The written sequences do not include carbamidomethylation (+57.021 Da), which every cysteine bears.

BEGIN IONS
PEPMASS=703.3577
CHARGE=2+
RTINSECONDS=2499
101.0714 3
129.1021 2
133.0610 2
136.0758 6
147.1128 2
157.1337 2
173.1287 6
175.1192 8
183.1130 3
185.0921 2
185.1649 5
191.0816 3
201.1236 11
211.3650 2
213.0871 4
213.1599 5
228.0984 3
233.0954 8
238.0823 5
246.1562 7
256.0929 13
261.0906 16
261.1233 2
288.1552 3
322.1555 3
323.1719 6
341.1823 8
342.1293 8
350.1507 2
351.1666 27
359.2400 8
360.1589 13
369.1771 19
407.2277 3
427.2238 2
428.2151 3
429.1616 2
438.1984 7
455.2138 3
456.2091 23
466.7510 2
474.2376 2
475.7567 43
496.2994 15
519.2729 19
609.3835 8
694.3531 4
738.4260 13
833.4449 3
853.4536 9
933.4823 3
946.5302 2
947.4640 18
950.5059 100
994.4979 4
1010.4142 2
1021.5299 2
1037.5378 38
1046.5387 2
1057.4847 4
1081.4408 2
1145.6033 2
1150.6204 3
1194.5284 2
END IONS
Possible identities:
#1 AN(-nh3)SLSPDEIHLAR (0.70)
Peaks accounted for: 173.1287 internal SL-CO, 175.1192 y1, 183.1130 internal SL-H2O, 185.0921 internal SP, 201.1236 internal SL, 213.0871 internal PD, 228.0984 a3, 238.0823 b3-H2O, 246.1562 y2, 256.0929 b3, 288.1552 internal SLS, 341.1823 a4, 342.1293 internal PDE, 351.1666 b4-H2O, 359.2400 y3, 369.1771 b4, 428.2151 a5, 429.1616 internal SPDE, 438.1984 b5-H2O, 455.2138 internal PDEI, 456.2091 b5, 466.7510 y8-H2O++, 475.7567 y8++, 496.2994 y4, 519.2729 y9++, 609.3835 y5, 694.3531 parent-H2O++, 738.4260 y6, 853.4536 y7, 933.4823 y8-NH3, 950.5059 y8, 1037.5378 y9, 1150.6204 y10

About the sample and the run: The sample was prepared from Synechocystis sp. PCC 6803 substr. GT-I. The sample: strain: PCC 6803 substrain GT-I; material: cells; medium: BG-11; setting: turbidostat photobioreactor, artificial day-night light regime, 7% CO2. Digest: trypsin. Note that the data were acquired on Q Exactive HF with HCD fragmentation.